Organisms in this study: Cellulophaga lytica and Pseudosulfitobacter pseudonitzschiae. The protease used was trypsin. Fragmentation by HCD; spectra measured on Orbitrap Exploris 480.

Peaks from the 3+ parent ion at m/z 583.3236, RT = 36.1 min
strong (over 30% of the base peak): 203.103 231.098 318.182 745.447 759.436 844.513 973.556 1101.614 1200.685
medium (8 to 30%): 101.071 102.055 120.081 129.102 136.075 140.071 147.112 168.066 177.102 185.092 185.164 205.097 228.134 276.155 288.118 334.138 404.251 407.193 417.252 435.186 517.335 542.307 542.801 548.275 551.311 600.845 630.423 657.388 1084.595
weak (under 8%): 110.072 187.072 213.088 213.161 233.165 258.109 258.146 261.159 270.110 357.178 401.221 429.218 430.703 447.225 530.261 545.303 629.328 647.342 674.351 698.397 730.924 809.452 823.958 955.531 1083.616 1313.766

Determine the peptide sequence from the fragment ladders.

The precursor appears at m/z 583.3236 with charge 3+; its neutral mass is 1746.949 Da.

We read the y series from the C-terminus, starting from water plus a proton (19.018):
y1 147.112: +128.094 = K
y2 276.155: +129.043 = E
y3 404.251: +128.096 = K
y4 517.335: +113.084 = L/I
y5 630.423: +113.088 = L/I
y6 745.447: +115.024 = D
y7 844.513: +99.066 = V
y8 973.556: +129.043 = E
y9 1101.614: +128.058 = Q
y10 1200.685: +99.071 = V
y11 1313.766: +113.081 = L/I
What remains between the final y ion and the whole peptide (MH+)? 434.19 = unidentified residues

The b ions, taken from the N-terminus, build up from a proton (1.007):
b2 231.098: +230.091 = possibly E + T, or M + V (order not shown)
b3 288.118: +57.020 = G
b4 435.186: +147.068 = F
b5 548.275: +113.089 = L/I
b6 647.342: +99.067 = V

Putting the steps together: (230.091 Da)GFLVQEVDLLKEK. This is not a full sequence. Each L may be isoleucine.

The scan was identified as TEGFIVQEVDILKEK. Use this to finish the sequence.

230.091: TE, 230.090 by calculation
Peptide mass: 1746.940 Da (calculated).

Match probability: 0.99
Peaks accounted for:
| m/z | ion |
|---|---|
| 101.071 | imm Q |
| 102.055 | imm E |
| 120.081 | imm F |
| 129.102 | y1-H2O |
| 147.112 | y1 |
| 177.102 | internal-GF-CO |
| 185.164 | internal-IV-CO |
| 187.072 | internal-EG |
| 203.103 | a2 |
| 205.097 | internal-GF |
| 213.088 | b2-H2O |
| 213.161 | internal-IV |
| 228.134 | internal-VQ |
| 231.098 | b2 |
| 233.165 | internal-FI-CO |
| 258.109 | internal-QE |
| 258.146 | y2-H2O |
| 261.159 | internal-FI |
| 270.110 | b3-H2O |
| 276.155 | y2 |
| 288.118 | b3 |
| 318.182 | internal-GFI |
| 334.138 | internal-EGF |
| 357.178 | internal-VQE |
| 404.251 | y3 |
| 407.193 | a4 |
| 417.252 | internal-GFIV |
| 435.186 | b4 |
| 447.225 | internal-EGFI |
| 517.335 | y4 |
| 530.261 | b5-H2O |
| 542.307 | y9-H2O^2 |
| 542.801 | y9-NH3^2 |
| 548.275 | b5 |
| 551.311 | y9^2 |
| 600.845 | y10^2 |
| 629.328 | b6-H2O |
| 630.423 | y5 |
| 647.342 | b6 |
| 657.388 | y11^2 |
| 730.924 | y12^2 |
| 745.447 | y6 |
| 759.436 | y13^2 |
| 823.958 | y14^2 |
| 844.513 | y7 |
| 973.556 | y8 |
| 1083.616 | y9-H2O |
| 1084.595 | y9-NH3 |
| 1101.614 | y9 |
| 1200.685 | y10 |
| 1313.766 | y11 |